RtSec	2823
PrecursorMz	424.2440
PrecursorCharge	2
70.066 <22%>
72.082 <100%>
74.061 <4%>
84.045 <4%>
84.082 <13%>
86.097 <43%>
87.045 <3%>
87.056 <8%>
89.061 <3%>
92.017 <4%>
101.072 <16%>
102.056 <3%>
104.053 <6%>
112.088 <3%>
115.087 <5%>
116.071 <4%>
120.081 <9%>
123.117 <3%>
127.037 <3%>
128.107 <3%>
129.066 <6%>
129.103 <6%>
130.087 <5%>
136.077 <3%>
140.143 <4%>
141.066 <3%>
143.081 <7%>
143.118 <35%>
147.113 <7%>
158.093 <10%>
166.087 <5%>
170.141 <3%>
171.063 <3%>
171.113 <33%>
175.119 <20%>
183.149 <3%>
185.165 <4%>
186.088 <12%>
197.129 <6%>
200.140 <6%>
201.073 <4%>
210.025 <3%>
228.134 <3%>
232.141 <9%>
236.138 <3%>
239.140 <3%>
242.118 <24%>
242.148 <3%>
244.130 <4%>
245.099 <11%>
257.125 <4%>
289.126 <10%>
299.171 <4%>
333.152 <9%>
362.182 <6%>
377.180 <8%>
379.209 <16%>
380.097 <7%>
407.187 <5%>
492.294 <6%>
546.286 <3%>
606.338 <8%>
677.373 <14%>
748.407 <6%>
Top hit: VAANIFGR (99%)
Formula: C38H62N12O10 | Explained intensity: 60% | Bond coverage: 7 of 7 | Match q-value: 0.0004 | Protein: Bbc-1 (MSMEI_1315, I7FFZ0) | Observed mass: 846.473 Da | Residues whose order the peaks leave open: none
Peak assignments:
72.082: imm(V)
86.097: imm(L/I)
87.056: imm(N)
112.088: imm(R-NH3)
115.087: internal AA-CO
120.081: imm(F)
143.081: internal AA
143.118: a2+
158.093: y1-NH3+
171.113: b2+
175.119: y1+
186.088: internal AN
200.140: internal NI-CO
228.134: internal NI
232.141: y2+
242.148: b3+
257.125: internal AAN
299.171: internal ANI
362.182: y3-NH3+
379.209: y3+
492.294: y4+
606.338: y5+
677.373: y6+
748.407: y7+

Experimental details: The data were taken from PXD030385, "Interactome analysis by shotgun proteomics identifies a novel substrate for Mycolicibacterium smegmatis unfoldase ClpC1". The biological source of the sample is Mycolicibacterium smegmatis MC2 155. The proteins underwent trypsin digestion. For these measurements the instrument was Q Exactive.